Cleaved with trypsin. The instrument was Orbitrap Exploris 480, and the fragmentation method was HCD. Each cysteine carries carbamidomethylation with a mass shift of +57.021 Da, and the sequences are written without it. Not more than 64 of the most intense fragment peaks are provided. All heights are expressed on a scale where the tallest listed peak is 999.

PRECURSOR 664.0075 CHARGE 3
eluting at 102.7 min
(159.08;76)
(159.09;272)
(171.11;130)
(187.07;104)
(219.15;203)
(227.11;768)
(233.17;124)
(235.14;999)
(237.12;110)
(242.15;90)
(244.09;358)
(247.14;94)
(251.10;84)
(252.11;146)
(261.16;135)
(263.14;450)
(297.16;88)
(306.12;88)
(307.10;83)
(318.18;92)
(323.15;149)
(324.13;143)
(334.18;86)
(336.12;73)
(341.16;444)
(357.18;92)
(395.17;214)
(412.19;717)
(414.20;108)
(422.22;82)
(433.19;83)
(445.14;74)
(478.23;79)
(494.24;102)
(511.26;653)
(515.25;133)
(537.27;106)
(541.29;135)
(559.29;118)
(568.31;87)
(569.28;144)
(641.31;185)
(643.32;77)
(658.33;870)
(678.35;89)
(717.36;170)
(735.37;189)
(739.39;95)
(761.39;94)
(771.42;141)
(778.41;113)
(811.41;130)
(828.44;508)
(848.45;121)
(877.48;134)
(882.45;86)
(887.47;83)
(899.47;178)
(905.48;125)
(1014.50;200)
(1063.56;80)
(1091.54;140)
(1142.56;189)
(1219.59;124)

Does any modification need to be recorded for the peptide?
No, none.

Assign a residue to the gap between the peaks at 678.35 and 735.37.
Taking the difference yields 57.02, in agreement with glycine (G), residue mass 57.02.

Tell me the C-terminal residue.
Alanine, i.e. A.

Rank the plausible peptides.
YVAGSVTGLGADAGLFVANHA
Conf.: 99%
Other candidates: -

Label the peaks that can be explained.
y2 +HA = 227.11 | y3 +N = 341.16 | y4 +A = 412.19 | y5 +V = 511.26 | y6 +F = 658.33 | y7 +L = 771.42 | y8 +G = 828.44 | y9 +A = 899.47 | y10 +D = 1014.50 | y12 +GA = 1142.56 | b2 +YV = 263.14 | b3 +A = 334.18 | b5 +GS = 478.23 | b7 +VT = 678.35 | b8 +G = 735.37 | b9 +L = 848.45 | b10 +G = 905.48 | b12 +AD = 1091.54 | b14 +AG = 1219.59 | y3-H2O = 323.15 | y3-NH3 = 324.13 | y4-NH3 = 395.17 | y5-NH3 = 494.24 | y6-NH3 = 641.31 | y8-NH3 = 811.41 | y9-NH3 = 882.45 | b6-H2O = 559.29 | b8-H2O = 717.36 | b10-H2O = 887.47 | a2 = 235.14 | a10 = 877.48 | internal TG = 159.08 | internal VA = 171.11 | internal AD = 187.07 | internal FV-CO = 219.15 | internal LF-CO = 233.17 | internal LGA = 242.15 | internal GAD = 244.09 | internal FV = 247.14 | internal NH = 252.11 | internal LF = 261.16 | internal GLF = 318.18 | internal LGAD = 357.18 | internal VANH = 422.22